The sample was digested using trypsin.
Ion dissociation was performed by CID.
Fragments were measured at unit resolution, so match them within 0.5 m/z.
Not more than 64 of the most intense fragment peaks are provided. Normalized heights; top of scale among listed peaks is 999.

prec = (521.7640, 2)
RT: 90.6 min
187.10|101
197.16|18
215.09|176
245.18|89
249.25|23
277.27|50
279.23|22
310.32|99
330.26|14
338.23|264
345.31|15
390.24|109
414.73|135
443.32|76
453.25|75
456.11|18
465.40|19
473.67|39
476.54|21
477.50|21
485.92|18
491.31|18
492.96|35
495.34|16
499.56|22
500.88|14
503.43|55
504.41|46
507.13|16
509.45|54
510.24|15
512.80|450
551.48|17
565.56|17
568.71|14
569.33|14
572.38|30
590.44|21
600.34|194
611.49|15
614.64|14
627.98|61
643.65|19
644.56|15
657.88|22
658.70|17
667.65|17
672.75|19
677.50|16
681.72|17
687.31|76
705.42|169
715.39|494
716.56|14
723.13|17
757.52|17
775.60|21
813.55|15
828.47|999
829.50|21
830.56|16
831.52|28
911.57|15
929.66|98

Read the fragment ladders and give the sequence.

A neutral mass of 1041.513 Da follows from the precursor at m/z 521.7640 with charge 2+.

Series: y; read from: C-terminus; start: water plus a proton (19.018):
y2 338.23: +319.21 = tentatively R + Y, order unknown
y3 453.25: +115.02 = D
y4 600.34: +147.09 = F
y5 715.39: +115.05 = D
y6 828.47: +113.08 = L/I
y7 929.66: +101.19 = T
How far from the last y ion to MH+? 112.86 = L/I

The b ladder begins at 1.007 (a proton) and is read from the N-terminus:
b2 215.09: +214.08 = tentatively D + V, or L/I + T, order unknown
b4 443.32: +228.23 = tentatively D + L/I, or E + V, or M + P, or N + N, order unknown
b5 590.44: +147.12 = F
b6 705.42: +114.98 = D
Remainder from the last b ion to MH+ minus water: 319.09 = tentatively R + Y, order unknown

Putting the steps together: LTLDFD<319.21>. This is not a full sequence. Leu and Ile weigh the same, so both are written L.

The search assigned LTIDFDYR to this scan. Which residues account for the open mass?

YR accounts for the 319.21 gap (calc. 319.164).
The peptide's calculated mass is 1041.513 Da.

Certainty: almost certain
Labelled peaks: a2 = 187.10; b2 = 215.09; b3-H2O = 310.32; y2 = 338.23; y6++ = 414.73; b4 = 443.32; y3 = 453.25; precursor-H2O++ = 512.80; b5-H2O = 572.38; b5 = 590.44; y4 = 600.34; b6-H2O = 687.31; b6 = 705.42; y5 = 715.39; y5 isotope = 716.56; y6 = 828.47; y6 isotope = 829.50; y7 = 929.66